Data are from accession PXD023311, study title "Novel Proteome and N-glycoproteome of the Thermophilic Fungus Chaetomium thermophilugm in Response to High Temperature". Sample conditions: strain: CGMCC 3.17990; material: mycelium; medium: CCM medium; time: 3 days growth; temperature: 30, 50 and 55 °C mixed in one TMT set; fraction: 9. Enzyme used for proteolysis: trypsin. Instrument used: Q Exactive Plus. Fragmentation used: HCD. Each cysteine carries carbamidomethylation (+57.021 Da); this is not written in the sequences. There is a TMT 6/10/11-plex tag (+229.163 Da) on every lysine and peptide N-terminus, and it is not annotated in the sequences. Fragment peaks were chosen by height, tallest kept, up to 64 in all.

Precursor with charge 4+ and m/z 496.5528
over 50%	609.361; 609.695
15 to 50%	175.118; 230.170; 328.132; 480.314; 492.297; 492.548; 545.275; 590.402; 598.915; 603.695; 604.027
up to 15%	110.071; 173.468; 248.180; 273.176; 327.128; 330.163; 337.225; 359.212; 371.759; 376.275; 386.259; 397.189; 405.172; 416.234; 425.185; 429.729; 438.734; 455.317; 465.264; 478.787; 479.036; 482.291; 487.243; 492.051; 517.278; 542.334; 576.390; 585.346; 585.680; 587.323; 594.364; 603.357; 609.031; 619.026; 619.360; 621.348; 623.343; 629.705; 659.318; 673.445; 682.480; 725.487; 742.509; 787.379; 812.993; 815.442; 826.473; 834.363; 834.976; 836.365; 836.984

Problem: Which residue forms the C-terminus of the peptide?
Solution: Arginine, symbol R.

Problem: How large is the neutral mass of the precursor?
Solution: M = (m/z − 1.00728) × 4 = 1982.182 Da.

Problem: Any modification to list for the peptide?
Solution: Modifications to report: none.

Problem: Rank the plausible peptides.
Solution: EGENQPKPLKR
Posterior probability: 99%

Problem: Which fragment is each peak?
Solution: 175.12 y1 | 230.17 tag ion | 359.21 b1 | 371.76 y4++ | 416.23 b2 | 480.31 y8+++ | 492.05 prec-H2O++++ | 492.30 prec-NH3++++ | 492.55 prec-NH3++++ M+1 | 517.28 a3 | 542.33 y10+++ | 545.28 b3 | 590.40 y6-NH3++ | 598.92 y6++ | 603.70 b10+++ | 604.03 b10+++ M+1 | 621.35 b7++ | 659.32 b4 | 725.49 y4-NH3 | 742.51 y4 | 787.38 b5 | 812.99 y10++

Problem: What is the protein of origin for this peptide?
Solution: Methyltransferase type 11 domain-containing protein (CTHT_0005530, G0RY59, Chaetomium thermophilum), residues 325 to 335.

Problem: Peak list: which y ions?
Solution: y1, y4, y6, y8 and y10.

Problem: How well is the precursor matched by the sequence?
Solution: From the calculated m/z, 496.5543, an error of -3.0 ppm follows.

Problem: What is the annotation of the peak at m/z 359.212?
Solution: m/z 359.212 is labelled b1, which refers to the first residue (E), charge 1+.